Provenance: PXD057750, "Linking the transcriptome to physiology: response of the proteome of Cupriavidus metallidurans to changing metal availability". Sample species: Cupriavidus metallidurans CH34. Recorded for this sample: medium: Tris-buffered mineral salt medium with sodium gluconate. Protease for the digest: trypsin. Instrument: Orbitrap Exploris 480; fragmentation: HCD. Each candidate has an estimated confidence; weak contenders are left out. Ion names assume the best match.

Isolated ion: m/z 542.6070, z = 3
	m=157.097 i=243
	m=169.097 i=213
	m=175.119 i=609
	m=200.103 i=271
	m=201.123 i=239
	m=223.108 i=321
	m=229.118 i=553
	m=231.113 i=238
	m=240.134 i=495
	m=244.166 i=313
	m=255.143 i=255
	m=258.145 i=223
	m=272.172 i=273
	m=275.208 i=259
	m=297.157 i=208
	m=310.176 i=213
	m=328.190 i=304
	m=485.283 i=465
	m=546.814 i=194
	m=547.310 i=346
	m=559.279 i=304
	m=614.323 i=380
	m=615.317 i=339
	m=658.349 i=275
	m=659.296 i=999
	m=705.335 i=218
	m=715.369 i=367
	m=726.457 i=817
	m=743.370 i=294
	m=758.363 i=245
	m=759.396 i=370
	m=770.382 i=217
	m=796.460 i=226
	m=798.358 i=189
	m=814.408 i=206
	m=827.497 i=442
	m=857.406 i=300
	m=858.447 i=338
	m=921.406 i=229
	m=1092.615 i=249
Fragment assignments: 175.119 is y1, 255.143 is y2-NH3, 272.172 is y2, 485.283 is y4, 614.323 is y5, 715.369 is y6, 798.358 is b9
Peptide matches:
1) GM[+15.9949]AHITGGGLTENVPR [90%]
Chemical formula: C67H112N22O23S
Monoisotopic mass: 1624.7991 Da
Mass error: +0.0 ppm
Intensity explained: 19%
Backbone bonds with an ion: 6 of 15
From protein: Phosphoribosylformylglycinamidine cyclo-ligase (purM, Q1LJ92)
Species: Cupriavidus metallidurans
Precursor neutral mass: 1624.799 Da
Residues the ladder does not order: G1-G9, N13-V14